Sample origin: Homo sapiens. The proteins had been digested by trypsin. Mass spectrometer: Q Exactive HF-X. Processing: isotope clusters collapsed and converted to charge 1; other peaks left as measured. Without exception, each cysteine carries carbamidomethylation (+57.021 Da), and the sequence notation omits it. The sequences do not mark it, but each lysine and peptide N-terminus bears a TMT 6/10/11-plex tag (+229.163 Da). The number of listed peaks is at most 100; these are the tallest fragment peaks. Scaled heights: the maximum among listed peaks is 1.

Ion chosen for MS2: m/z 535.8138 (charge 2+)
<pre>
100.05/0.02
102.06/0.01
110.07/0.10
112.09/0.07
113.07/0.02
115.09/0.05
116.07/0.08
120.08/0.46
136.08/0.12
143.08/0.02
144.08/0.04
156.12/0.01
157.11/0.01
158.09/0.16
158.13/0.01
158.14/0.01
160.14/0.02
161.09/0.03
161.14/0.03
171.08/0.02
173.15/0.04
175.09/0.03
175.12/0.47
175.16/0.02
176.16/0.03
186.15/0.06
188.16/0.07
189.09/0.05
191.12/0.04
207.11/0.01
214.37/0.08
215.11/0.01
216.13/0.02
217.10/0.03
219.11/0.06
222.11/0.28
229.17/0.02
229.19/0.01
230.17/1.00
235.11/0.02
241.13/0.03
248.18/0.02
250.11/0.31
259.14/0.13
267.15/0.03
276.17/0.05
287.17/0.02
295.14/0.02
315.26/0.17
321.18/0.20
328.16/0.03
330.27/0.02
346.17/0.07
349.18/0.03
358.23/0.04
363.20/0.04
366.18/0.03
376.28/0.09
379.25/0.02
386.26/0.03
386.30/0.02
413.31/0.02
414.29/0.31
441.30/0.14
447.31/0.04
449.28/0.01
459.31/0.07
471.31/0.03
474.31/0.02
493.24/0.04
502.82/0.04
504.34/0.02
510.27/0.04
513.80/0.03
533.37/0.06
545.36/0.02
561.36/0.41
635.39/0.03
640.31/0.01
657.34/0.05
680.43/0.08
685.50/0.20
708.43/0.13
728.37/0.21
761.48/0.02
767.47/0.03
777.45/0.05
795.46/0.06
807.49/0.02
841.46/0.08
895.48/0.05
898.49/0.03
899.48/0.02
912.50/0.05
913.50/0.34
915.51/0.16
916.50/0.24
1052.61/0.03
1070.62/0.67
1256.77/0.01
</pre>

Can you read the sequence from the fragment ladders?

The precursor at m/z 535.8138, charge 2+, has a neutral mass of 1069.613 Da.

y-ion ladder, read starting at the C-terminus, from H2O plus a proton (19.018):
y1 175.12: +156.10 = R
y2 276.17: +101.05 = T
y3 363.20: +87.03 = S
y4 510.27: +147.07 = F
y5 657.34: +147.07 = F
y6 728.37: +71.03 = A
The whole peptide (MH+) lies 342.25 above the last y ion, matching L/I with the terminal +229.16

b-ion series, N-terminus onward, starting at 1.007 (a proton):
b2 414.29: +413.28 = a gap consistent with A + L/I, after taking off the terminal +229.16
b3 561.36: +147.07 = F
b4 708.43: +147.07 = F
b5 795.46: +87.03 = S
Step from the final b ion to the whole peptide (MH+ - H2O): 257.15 = a gap consistent with R + T

The matching sequence is IAFFSTR, which has a calculated mass of 1069.612 Da. The steps do not tell L from I, so the letters chosen there are not shown by the ladders.

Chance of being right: 99%
Assignments: immonium R-NH3 at 112.09; immonium F at 120.08; y1-H2O at 157.11; y1-NH3 at 158.09; y1 at 175.12; intact tag at 230.17; y2-NH3 at 259.14; y2 at 276.17; a1 at 315.26; y3-NH3 at 346.17; y3 at 363.20; int. AFF at 366.18; a2 at 386.30; b2 at 414.29; y4-NH3 at 493.24; y4 at 510.27; a3 at 533.37; b3 at 561.36; y5-NH3 at 640.31; y5 at 657.34; a4 at 680.43; b4 at 708.43; y6 at 728.37; a5 at 767.47; b5-H2O at 777.45; b5 at 795.46; prec at 1070.62